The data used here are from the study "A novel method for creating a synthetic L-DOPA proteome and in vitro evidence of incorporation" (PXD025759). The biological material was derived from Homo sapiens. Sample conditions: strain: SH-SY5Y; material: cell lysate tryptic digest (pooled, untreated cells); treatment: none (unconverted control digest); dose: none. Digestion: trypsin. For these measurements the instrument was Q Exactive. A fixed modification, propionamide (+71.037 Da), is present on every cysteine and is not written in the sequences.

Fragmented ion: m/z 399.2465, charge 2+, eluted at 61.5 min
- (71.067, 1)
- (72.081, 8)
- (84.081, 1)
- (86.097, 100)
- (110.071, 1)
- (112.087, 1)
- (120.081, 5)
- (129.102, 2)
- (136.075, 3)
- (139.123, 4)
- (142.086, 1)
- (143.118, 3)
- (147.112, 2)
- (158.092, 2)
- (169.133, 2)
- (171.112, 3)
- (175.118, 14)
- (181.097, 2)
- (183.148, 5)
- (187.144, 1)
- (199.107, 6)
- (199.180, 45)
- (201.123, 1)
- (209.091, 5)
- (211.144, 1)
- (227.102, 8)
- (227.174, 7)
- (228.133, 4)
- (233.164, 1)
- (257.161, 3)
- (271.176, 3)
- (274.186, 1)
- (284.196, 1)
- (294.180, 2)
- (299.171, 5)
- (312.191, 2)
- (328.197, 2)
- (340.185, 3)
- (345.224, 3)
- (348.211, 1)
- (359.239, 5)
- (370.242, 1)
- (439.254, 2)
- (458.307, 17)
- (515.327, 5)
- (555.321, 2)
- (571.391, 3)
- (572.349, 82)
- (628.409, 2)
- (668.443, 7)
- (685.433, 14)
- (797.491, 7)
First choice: [+42.0106]-SPLLGLR
Match confidence: fairly high
Close rivals: nothing close
Formula: C36H64N10O10
Monoisotopic mass: 796.4807 Da
Intensity explained: 60%
Backbone bonds with an ion: 5 of 6
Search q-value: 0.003
Protein match: Aquaporin-11 (AQP11, Q8NBQ7)
Location: 2-8
Precursor neutral mass: 796.478 Da
Peak assignments:
- (71.067, 1) "unknown"
- (72.081, 8) "unknown"
- (84.081, 1) "unknown"
- (86.097, 100) "Imm-L/I"
- (110.071, 1) "unknown"
- (112.087, 1) "Imm-R-17"
- (120.081, 5) "unknown"
- (129.102, 2) "unknown"
- (136.075, 3) "unknown"
- (139.123, 4) "unknown"
- (142.086, 1) "unknown"
- (143.118, 3) "int. LG-28"
- (147.112, 2) "unknown"
- (158.092, 2) "y1-17"
- (169.133, 2) "unknown"
- (171.112, 3) "int. LG"
- (175.118, 14) "y1"
- (181.097, 2) "unknown"
- (183.148, 5) "int. PL-28"
- (187.144, 1) "unknown"
- (199.107, 6) "a2"
- (199.180, 45) "int. LL-28"
- (201.123, 1) "unknown"
- (209.091, 5) "b2-18"
- (211.144, 1) "int. PL"
- (227.102, 8) "b2"
- (227.174, 7) "int. LL"
- (228.133, 4) "unknown"
- (233.164, 1) "unknown"
- (257.161, 3) "unknown"
- (271.176, 3) "y2-17"
- (274.186, 1) "unknown"
- (284.196, 1) "int. LLG"
- (294.180, 2) "unknown"
- (299.171, 5) "unknown"
- (312.191, 2) "a3"
- (328.197, 2) "y3-17"
- (340.185, 3) "b3"
- (345.224, 3) "y3"
- (348.211, 1) "unknown"
- (359.239, 5) "unknown"
- (370.242, 1) "unknown"
- (439.254, 2) "unknown"
- (458.307, 17) "y4"
- (515.327, 5) "unknown"
- (555.321, 2) "unknown"
- (571.391, 3) "y5"
- (572.349, 82) "unknown"
- (628.409, 2) "unknown"
- (668.443, 7) "y6"
- (685.433, 14) "unknown"
- (797.491, 7) "precursor"